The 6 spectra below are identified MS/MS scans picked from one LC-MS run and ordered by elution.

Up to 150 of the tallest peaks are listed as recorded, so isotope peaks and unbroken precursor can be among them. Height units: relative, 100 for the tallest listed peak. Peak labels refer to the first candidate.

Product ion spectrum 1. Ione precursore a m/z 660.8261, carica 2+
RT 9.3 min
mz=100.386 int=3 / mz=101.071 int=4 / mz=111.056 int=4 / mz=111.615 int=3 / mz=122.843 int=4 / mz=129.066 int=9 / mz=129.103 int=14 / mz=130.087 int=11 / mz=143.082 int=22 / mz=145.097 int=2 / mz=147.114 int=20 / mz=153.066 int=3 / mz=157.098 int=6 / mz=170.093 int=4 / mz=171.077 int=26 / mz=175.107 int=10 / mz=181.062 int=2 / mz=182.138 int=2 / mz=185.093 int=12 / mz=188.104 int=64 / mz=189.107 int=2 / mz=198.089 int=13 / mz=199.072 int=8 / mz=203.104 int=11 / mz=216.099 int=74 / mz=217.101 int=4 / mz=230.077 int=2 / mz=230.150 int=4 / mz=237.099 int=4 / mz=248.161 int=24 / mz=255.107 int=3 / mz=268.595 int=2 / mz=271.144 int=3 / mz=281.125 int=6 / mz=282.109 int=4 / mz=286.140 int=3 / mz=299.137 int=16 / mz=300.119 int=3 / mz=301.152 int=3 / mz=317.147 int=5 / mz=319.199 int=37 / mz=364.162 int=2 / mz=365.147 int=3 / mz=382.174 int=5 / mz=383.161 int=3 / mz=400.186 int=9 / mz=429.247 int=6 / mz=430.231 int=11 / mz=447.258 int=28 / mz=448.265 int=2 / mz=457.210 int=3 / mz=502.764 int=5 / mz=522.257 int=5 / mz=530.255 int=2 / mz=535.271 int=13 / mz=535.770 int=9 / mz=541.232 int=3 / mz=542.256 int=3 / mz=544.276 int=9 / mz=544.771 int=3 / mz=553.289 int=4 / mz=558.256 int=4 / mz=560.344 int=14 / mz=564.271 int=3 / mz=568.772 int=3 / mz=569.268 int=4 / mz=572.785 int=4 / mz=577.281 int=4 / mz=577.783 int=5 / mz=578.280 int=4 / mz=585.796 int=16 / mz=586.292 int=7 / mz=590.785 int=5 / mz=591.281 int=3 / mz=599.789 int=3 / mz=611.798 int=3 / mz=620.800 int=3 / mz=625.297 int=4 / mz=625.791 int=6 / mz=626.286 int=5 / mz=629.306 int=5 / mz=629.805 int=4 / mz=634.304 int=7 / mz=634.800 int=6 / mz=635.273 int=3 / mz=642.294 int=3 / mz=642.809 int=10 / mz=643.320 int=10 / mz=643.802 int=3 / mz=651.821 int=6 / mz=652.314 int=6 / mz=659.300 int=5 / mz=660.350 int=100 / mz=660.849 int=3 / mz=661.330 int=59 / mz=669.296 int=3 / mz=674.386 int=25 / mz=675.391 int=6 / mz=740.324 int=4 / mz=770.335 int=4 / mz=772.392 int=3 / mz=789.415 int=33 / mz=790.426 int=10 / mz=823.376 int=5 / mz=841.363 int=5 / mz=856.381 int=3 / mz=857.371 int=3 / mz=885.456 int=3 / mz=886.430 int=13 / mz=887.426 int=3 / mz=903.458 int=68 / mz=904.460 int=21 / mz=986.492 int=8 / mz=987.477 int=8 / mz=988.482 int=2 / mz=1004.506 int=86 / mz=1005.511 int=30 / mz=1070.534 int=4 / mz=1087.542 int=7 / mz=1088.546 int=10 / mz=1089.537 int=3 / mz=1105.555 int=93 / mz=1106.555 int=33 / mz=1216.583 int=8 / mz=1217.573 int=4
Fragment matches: 147.114 [y1] | 248.161 [y2] | 319.199 [y3] | 447.258 [y4] | 560.344 [y5] | 674.386 [y6] | 789.415 [y7] | 903.458 [y8] | 1004.506 [y9] | 1105.555 [y10] | 216.099 [b2] | 317.147 [b3] | 129.103 [y1-H2O] | 130.087 [y1-NH3] | 230.150 [y2-H2O] | 429.247 [y4-H2O] | 430.231 [y4-NH3] | 772.392 [y7-NH3] | 886.430 [y8-NH3] | 986.492 [y9-H2O] | 987.477 [y9-NH3] | 1087.542 [y10-H2O] | 544.276 [y10-H2O 2+] | 198.089 [b2-H2O] | 199.072 [b2-NH3] | 299.137 [b3-H2O] | 300.119 [b3-NH3] | 400.186 [b4-H2O] | 856.381 [b8-H2O] | 857.371 [b8-NH3] | 188.104 [a2] | 651.821 [precursor-H2O 2+] | 652.314 [precursor-NH3 2+] | 175.107 [TT-CO internal] | 185.093 [TT-H2O internal] | 203.104 [TT internal] | 230.077 [ND internal] | 301.152 [QAT internal] | 457.210 [NDNL internal] | 101.071 [Q immonium] | 189.107 [a2 M+1] | 217.101 [b2 M+1] | 448.265 [y4 M+1] | 675.391 [y6 M+1] | 887.426 [y8-NH3 M+1] | 904.460 [y8 M+1] | 988.482 [y9-NH3 M+1] | 1005.511 [y9 M+1] | 1106.555 [y10 M+1]
What it could be: {"NTTTNDNLQATK": "high, 99%"}
Modifications: none
Formula: C52H89N17O23
Calculated mass: 1319.6317 Da
Mass error: +4.5 ppm
Share of listed intensity explained: 62%
Cleavages seen: 10 of 11
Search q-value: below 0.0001

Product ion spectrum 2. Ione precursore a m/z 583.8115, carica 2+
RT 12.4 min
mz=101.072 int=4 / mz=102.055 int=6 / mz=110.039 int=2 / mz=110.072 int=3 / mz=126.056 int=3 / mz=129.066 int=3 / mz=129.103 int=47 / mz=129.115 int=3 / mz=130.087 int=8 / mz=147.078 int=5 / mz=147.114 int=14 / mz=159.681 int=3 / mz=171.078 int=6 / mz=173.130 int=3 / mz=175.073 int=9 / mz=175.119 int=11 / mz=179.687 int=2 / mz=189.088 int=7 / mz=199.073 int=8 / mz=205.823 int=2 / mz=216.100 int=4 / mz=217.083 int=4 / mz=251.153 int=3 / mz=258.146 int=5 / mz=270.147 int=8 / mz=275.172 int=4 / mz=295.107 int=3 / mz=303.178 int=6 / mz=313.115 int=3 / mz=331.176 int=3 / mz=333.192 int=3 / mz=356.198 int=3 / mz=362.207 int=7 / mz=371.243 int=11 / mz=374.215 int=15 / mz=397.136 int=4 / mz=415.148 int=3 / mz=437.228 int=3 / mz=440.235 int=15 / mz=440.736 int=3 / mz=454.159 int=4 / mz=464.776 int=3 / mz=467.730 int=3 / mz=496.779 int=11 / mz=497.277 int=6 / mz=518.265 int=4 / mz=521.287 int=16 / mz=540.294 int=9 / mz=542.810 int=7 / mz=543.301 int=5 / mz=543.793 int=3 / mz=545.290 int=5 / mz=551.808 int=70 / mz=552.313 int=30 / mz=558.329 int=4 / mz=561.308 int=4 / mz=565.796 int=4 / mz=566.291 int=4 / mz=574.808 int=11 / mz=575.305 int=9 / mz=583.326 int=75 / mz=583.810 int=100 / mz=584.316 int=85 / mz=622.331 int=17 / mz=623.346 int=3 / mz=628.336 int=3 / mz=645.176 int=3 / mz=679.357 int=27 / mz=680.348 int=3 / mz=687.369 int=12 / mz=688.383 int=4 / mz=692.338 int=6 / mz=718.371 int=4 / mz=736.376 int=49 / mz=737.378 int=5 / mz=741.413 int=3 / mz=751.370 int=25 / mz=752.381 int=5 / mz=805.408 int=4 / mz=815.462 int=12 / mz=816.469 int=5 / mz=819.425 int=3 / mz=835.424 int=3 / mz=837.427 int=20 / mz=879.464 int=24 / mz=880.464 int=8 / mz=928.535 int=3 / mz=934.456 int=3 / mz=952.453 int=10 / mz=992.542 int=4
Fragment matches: 147.114 [y1] | 275.172 [y2] | 362.207 [y3] | 622.331 [y5] | 751.370 [y6] | 879.464 [y7] | 440.235 [y7 2+] | 992.542 [y8] | 496.779 [y8 2+] | 540.294 [y9 2+] | 175.073 [b2] | 545.290 [b5] | 692.338 [b6] | 805.408 [b7] | 129.103 [y1-H2O] | 130.087 [y1-NH3] | 258.146 [y2-NH3] | 558.329 [y5-CH4SO] | 687.369 [y6-CH4SO] | 815.462 [y7-CH4SO] | 464.776 [y8-CH4SO 2+] | 270.147 [b3-H2O] | 628.336 [b6-CH4SO] | 741.413 [b7-CH4SO] | 147.078 [a2] | 551.808 [precursor-CH4SO 2+] | 574.808 [precursor-H2O 2+] | 583.810 [precursor 2+] | 518.265 [IKEM(ox) internal] | 101.072 [Q immonium] | 102.055 [E immonium] | 440.736 [y7 2+ M+1] | 497.277 [y8 2+ M+1] | 552.313 [precursor-CH4SO 2+ M+1] | 575.305 [precursor-H2O 2+ M+1] | 584.316 [precursor 2+ M+1] | 816.469 [y7-CH4SO M+1] | 880.464 [y7 M+1]
What it could be: {"SSIKEM(ox)LSQK": "high, 99%"}
Modifications: oxidation on M6
Formula: C48H87N13O18S
Calculated mass: 1165.6013 Da
Mass error: +6.1 ppm
Share of listed intensity explained: 61%
Cleavages seen: 9 of 9
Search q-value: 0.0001
Probably mixed in: ESNTGGTFAQR, 2+, precursor 584.27. Ions: 175.119 [y1] | 217.083 [b2] | 303.178 [y2] | 374.215 [y3] | 521.287 [y4] | 679.357 [y6] | 736.376 [y7] | 837.427 [y8]

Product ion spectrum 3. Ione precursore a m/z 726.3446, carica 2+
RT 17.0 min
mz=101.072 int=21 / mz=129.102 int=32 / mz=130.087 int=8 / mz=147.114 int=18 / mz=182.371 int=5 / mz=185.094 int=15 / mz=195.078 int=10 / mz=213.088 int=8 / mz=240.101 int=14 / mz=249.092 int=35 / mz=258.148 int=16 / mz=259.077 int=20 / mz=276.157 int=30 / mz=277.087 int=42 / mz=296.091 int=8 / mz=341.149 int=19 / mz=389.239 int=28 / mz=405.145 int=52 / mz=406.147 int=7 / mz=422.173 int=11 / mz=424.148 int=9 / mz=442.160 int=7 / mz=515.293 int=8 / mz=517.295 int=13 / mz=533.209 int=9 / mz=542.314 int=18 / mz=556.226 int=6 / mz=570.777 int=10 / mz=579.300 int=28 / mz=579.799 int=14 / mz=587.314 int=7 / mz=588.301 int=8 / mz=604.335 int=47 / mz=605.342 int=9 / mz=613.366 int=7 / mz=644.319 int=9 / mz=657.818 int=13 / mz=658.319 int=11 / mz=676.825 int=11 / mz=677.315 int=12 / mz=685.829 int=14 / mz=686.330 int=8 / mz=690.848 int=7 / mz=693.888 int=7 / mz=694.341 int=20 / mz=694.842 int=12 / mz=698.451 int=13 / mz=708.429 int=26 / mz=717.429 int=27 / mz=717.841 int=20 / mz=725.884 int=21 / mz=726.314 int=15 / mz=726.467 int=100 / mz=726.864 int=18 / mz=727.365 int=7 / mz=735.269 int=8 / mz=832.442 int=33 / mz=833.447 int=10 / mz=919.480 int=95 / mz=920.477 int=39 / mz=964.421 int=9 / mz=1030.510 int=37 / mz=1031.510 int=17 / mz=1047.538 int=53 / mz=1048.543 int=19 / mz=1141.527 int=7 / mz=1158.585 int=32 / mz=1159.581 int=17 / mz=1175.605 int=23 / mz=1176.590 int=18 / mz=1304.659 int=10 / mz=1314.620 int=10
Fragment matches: 147.114 [y1] | 276.157 [y2] | 389.239 [y3] | 517.295 [y4] | 604.335 [y5] | 717.429 [y6] | 832.442 [y7] | 919.480 [y8] | 1047.538 [y9] | 1175.605 [y10] | 588.301 [y10 2+] | 1304.659 [y11] | 277.087 [b2] | 405.145 [b3] | 533.209 [b4] | 735.269 [b6] | 129.102 [y1-H2O] | 130.087 [y1-NH3] | 258.148 [y2-H2O] | 587.314 [y5-NH3] | 1030.510 [y9-NH3] | 1158.585 [y10-NH3] | 579.300 [y10-H2O 2+] | 644.319 [y11-NH3 2+] | 213.088 [b2-CH4SO] | 259.077 [b2-H2O] | 341.149 [b3-CH4SO] | 249.092 [a2] | 694.341 [precursor-CH4SO 2+] | 717.841 [precursor-NH3 2+] | 101.072 [Q immonium] | 406.147 [b3 M+1] | 579.799 [y10-H2O 2+ M+1] | 605.342 [y5 M+1] | 694.842 [precursor-CH4SO 2+ M+1] | 833.447 [y7 M+1] | 920.477 [y8 M+1] | 1031.510 [y9-NH3 M+1] | 1048.543 [y9 M+1] | 1159.581 [y10-NH3 M+1]
What it could be: {"M(ox)EQQSDLSQIEK": "high, 99%"}
Modifications: oxidation on M1
Formula: C58H98N16O25S
Calculated mass: 1450.6610 Da
Mass error: +9.4 ppm
Share of listed intensity explained: 68%
Cleavages seen: 11 of 11
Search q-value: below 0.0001

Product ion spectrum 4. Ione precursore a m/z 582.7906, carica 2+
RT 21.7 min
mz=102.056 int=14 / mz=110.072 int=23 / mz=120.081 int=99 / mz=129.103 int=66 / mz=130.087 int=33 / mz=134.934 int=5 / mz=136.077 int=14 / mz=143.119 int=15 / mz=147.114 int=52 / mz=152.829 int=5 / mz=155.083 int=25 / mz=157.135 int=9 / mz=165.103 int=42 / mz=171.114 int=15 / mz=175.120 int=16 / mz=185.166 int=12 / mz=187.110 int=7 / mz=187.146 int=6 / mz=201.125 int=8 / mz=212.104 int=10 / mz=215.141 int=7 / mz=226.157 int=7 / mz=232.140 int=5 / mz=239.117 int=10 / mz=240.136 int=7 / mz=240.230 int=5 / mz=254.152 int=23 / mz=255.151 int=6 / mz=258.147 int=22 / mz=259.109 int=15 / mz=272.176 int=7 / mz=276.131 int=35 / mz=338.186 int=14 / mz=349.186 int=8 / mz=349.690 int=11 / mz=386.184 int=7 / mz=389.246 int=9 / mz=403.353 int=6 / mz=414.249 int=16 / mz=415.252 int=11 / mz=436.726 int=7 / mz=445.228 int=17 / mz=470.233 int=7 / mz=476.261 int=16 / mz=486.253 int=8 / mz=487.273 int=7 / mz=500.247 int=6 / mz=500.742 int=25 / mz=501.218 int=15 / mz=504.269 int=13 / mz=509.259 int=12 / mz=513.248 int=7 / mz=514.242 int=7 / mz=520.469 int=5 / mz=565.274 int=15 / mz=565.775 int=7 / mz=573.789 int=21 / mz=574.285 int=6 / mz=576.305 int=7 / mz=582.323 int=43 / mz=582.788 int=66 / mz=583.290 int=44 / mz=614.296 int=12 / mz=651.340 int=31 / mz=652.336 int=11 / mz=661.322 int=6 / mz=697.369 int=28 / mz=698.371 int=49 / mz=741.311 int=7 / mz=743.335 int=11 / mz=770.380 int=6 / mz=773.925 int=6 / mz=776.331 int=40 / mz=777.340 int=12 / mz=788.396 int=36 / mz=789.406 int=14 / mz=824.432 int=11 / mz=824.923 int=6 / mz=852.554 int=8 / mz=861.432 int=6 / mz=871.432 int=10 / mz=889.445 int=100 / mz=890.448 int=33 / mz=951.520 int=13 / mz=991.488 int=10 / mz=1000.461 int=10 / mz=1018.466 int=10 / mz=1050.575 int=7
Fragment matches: 147.114 [y1] | 389.246 [y3] | 504.269 [y4] | 651.340 [y5] | 788.396 [y6] | 889.445 [y7] | 445.228 [y7 2+] | 509.259 [y8 2+] | 276.131 [b2] | 514.242 [b4] | 661.322 [b5] | 776.331 [b6] | 1018.466 [b8] | 129.103 [y1-H2O] | 130.087 [y1-NH3] | 258.147 [y2-H2O] | 486.253 [y4-H2O] | 770.380 [y6-H2O] | 386.184 [y6-NH3 2+] | 871.432 [y7-H2O] | 500.247 [y8-H2O 2+] | 500.742 [y8-NH3 2+] | 259.109 [b2-NH3] | 1000.461 [b8-H2O] | 501.218 [b8-NH3 2+] | 349.186 [a3] | 573.789 [precursor-H2O 2+] | 582.788 [precursor 2+] | 239.117 [TH internal] | 513.248 [HFDI internal] | 102.056 [E immonium] | 110.072 [H immonium] | 120.081 [F immonium] | 574.285 [precursor-H2O 2+ M+1] | 583.290 [precursor 2+ M+1] | 777.340 [b6 M+1] | 789.406 [y6 M+1] | 890.448 [y7 M+1]
What it could be: {"FQTHFDIEK": "high, 99%"}
Modifications: none
Formula: C54H77N13O16
Calculated mass: 1163.5611 Da
Mass error: +4.7 ppm
Share of listed intensity explained: 61%
Cleavages seen: 7 of 8
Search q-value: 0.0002

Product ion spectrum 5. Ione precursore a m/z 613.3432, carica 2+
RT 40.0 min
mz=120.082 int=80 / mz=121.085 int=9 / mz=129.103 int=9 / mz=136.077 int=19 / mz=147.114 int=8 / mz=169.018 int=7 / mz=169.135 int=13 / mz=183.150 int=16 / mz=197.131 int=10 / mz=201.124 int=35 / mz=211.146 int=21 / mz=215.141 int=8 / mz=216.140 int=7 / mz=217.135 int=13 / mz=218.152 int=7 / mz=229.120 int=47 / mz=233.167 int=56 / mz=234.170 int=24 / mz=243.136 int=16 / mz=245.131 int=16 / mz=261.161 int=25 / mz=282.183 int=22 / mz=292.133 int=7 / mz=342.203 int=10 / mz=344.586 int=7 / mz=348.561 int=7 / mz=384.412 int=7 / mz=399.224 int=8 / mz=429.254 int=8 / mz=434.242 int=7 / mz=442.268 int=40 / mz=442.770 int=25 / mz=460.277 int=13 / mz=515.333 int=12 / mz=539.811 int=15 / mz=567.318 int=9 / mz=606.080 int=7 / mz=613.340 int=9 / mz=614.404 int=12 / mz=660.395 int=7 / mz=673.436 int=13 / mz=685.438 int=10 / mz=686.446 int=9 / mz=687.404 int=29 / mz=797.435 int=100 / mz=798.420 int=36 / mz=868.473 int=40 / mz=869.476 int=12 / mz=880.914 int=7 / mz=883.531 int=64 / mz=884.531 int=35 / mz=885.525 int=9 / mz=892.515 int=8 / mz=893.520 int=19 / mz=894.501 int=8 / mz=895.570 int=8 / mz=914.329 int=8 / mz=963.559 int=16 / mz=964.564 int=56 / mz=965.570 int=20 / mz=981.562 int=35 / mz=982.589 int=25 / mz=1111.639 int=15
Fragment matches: 797.435 [y6] | 399.224 [y6 2+] | 868.473 [y7] | 981.562 [y8] | 539.811 [y9 2+] | 245.131 [b2] | 429.254 [b4] | 963.559 [y8-H2O] | 217.135 [a2] | 282.183 [PLA internal] | 120.082 [F immonium] | 121.085 [F immonium M+1] | 869.476 [y7 M+1]
What it could be: {"FPLAPELWPR": "fairly high, 90%"}
Modifications: none
Formula: C61H88N14O13
Calculated mass: 1224.6655 Da
Mass error: +5.2 ppm
Share of listed intensity explained: 30%
Cleavages seen: 4 of 9
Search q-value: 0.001

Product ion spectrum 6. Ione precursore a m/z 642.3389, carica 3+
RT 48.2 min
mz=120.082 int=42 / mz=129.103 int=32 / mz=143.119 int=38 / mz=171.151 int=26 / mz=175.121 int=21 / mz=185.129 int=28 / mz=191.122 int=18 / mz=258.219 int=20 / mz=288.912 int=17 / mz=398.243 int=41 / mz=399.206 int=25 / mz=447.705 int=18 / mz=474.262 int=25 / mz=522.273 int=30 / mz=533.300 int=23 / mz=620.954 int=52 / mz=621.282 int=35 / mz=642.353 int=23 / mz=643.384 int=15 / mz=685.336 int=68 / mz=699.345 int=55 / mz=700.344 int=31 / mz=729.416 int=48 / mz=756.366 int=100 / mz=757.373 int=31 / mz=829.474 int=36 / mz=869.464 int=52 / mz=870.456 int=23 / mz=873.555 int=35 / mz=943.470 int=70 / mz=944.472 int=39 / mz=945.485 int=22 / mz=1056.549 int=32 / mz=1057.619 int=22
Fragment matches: 175.121 [y1] | 522.273 [y4] | 685.336 [y5] | 756.366 [y6] | 869.464 [y7] | 699.345 [b6] | 943.470 [b8] | 1056.549 [b9] | 185.129 [LA internal] | 120.082 [F immonium] | 700.344 [b6 M+1] | 757.373 [y6 M+1] | 944.472 [b8 M+1]
What it could be: {"QRGEDLPFLLAYFAER": "fairly high, 90%"}
Modifications: none
Formula: C89H133N23O25
Calculated mass: 1923.9843 Da
Mass error: +5.5 ppm
Share of listed intensity explained: 50%
Cleavages seen: 7 of 15
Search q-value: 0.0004

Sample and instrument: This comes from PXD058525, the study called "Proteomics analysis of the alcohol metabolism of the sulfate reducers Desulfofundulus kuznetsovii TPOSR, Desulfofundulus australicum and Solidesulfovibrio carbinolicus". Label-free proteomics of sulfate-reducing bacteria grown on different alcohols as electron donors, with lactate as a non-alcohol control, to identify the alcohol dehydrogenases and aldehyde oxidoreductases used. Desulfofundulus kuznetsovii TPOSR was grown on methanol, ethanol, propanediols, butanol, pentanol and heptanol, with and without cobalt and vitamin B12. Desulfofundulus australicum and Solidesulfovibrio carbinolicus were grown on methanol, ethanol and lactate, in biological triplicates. Recorded for this sample: material: cells; genotype: wild type; treatment: electron donor: methanol; dose: 20 mM; medium: sulfate basal medium with cobalt and vitamin B12; time: mid-exponential phase. Enzyme: trypsin. Acquisition: HCD on Orbitrap Exploris 480.